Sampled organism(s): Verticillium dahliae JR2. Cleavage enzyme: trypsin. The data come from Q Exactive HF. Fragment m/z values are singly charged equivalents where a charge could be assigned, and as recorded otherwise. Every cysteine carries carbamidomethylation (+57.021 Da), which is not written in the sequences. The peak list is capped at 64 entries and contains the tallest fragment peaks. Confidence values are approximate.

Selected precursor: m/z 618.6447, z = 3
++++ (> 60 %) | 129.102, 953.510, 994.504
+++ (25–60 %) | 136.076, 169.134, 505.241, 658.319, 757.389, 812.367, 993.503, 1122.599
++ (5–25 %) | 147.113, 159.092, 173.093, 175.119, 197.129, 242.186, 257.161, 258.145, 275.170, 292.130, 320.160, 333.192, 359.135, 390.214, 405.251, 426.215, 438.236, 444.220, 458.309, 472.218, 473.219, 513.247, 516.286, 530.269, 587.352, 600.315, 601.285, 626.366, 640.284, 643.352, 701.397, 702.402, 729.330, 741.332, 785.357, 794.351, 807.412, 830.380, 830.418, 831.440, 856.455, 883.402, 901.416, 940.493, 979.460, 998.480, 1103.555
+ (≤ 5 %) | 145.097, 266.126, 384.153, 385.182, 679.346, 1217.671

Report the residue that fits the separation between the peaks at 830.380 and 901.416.
With a residue mass of 71.037, alanine (A) matches the gap of 71.036.

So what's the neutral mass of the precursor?
1852.912 Da, the result of (m/z minus 1.00728) times 3.

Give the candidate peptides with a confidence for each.
ATYHQQTAPVVGYYQK
Match probability: 0.99

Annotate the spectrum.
[(147.113, "y1+"), (275.170, "y2+"), (438.236, "y3+"), (658.319, "y5+"), (757.389, "y6+"), (856.455, "y7+"), (953.510, "y8+"), (173.093, "b2+"), (473.219, "b4+"), (729.330, "b6+"), (830.380, "b7+"), (901.416, "b8+"), (998.480, "b9+"), (129.102, "y1-H2O+"), (257.161, "y2-H2O+"), (258.145, "y2-NH3+"), (292.130, "b5-H2O++"), (812.367, "b7-H2O+"), (883.402, "b8-H2O+"), (145.097, "a2+"), (320.160, "int. VGY"), (384.153, "int. GYY"), (516.286, "int. PVVGY"), (679.346, "int. PVVGYY"), (136.076, "Y immonium")]